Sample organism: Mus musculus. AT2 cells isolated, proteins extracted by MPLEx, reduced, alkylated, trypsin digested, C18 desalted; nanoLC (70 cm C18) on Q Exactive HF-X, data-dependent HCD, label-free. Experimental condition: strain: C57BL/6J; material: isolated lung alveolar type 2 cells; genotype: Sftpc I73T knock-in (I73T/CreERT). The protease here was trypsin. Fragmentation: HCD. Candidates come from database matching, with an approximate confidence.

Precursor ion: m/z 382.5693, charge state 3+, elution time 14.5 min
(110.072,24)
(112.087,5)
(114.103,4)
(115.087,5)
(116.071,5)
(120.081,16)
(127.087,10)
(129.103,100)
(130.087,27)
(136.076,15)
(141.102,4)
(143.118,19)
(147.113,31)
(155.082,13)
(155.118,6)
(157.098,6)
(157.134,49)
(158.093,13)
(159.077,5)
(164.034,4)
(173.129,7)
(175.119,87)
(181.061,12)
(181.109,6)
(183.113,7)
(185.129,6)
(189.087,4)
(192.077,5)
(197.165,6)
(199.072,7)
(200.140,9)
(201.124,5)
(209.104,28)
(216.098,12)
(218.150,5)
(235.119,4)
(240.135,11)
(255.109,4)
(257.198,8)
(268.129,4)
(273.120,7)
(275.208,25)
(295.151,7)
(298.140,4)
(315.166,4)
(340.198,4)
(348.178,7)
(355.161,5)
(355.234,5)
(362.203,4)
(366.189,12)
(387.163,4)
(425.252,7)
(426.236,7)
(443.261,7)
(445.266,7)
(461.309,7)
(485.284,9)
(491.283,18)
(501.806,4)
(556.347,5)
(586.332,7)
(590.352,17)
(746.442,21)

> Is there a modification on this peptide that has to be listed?
No reportable modification.

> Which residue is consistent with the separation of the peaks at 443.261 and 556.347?
For a gap of 113.086, the match is leucine or isoleucine (L/I), with residue mass 113.084.

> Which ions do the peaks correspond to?
147.11 is y1, 275.21 is y2, 491.28 is y4, 590.35 is y5, 443.26 is b4, 556.35 is b5, 129.10 is y1-H2O, 130.09 is y1-NH3, 257.20 is y2-H2O, 425.25 is b4-H2O, 426.24 is b4-NH3

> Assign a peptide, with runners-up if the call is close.
#1 KLNSLVSEKK (prob. 0.99)

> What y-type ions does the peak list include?
y1, y2, y4 and y5.

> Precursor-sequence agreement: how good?
Error +3.9 ppm vs. calculated m/z 382.5678.